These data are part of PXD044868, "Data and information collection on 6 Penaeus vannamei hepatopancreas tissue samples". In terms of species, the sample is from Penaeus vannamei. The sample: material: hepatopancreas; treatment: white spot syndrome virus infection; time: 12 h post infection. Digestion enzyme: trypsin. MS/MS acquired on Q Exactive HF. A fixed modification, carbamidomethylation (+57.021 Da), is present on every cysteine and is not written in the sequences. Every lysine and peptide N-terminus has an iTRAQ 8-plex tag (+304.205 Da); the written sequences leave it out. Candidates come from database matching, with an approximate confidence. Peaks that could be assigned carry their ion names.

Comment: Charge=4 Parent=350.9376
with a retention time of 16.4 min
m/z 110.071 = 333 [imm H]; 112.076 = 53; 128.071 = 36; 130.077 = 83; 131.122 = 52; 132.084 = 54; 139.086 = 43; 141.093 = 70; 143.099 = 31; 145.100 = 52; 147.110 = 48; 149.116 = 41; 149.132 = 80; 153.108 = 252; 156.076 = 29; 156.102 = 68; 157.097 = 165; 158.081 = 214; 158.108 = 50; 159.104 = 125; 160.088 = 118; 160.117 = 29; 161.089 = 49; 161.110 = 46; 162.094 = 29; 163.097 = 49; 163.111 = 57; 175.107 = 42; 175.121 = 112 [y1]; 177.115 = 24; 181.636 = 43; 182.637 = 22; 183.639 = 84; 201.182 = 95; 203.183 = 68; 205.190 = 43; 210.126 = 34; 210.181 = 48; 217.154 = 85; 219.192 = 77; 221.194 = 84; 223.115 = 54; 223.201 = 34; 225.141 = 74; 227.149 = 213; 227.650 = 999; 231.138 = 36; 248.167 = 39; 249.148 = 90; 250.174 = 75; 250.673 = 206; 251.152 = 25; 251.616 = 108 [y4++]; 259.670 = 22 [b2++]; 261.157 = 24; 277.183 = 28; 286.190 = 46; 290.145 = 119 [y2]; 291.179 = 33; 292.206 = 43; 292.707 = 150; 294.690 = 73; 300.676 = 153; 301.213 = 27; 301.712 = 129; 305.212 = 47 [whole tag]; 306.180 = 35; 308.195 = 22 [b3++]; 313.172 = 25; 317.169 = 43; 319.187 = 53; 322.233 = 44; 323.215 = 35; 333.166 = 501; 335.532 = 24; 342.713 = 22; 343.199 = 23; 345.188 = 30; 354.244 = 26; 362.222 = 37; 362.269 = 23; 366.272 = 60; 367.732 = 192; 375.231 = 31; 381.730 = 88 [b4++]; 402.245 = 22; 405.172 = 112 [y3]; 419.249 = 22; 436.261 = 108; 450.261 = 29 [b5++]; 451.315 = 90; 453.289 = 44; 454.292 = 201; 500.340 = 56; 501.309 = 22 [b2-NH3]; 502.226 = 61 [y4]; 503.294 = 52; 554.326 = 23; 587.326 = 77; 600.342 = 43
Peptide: GRPFHPDDR (90%)
Mods: only the fixed ones | Calculated monoisotopic mass: 1399.7263 Da | Cleavages seen: 7 of 8 | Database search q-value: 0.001 | Source protein: Putative serine/arginine-rich splicing factor 7-like (C7M84_025132, A0A3R7PCB5) | Organism: Penaeus vannamei | Residues whose order the peaks leave open: G1-R2